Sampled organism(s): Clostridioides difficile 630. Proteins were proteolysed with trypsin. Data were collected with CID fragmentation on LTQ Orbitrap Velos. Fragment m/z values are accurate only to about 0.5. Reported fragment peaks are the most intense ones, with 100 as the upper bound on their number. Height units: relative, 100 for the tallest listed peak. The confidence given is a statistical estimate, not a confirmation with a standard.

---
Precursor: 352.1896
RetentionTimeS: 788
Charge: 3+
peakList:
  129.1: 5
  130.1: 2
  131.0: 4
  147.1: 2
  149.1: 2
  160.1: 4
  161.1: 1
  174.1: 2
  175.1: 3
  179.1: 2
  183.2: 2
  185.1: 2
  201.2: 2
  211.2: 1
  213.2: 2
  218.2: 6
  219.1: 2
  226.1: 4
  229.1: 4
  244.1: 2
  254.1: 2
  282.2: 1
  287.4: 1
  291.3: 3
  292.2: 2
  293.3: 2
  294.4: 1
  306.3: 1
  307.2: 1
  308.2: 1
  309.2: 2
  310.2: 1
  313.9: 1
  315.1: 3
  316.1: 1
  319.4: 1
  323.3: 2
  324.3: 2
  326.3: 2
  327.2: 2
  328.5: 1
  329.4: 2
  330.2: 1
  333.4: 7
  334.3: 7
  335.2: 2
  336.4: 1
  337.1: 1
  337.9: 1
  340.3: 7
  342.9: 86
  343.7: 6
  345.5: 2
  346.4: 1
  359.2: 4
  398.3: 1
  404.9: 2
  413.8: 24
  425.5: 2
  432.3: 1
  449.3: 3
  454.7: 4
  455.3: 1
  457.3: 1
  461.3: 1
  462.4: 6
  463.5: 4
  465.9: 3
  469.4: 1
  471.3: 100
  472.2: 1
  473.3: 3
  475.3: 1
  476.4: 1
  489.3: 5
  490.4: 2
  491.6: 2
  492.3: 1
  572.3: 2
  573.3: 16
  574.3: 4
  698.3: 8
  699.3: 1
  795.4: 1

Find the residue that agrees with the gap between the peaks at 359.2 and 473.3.
With a residue mass of 114.0, asparagine (N) matches the gap of 114.1.

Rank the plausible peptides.
IDKPGANPDK
How sure: high, 99%

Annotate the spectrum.
- y(1)-18, 129.1
- y(1), 147.1
- b(2), 229.1
- y(3), 359.2
- y(8)^2+, 413.8
- y(9)^2+, 471.3
- y(4), 473.3
- y(7), 698.3
- y(7) 13C, 699.3

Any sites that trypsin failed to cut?
Zero missed sites.

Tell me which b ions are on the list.
b2.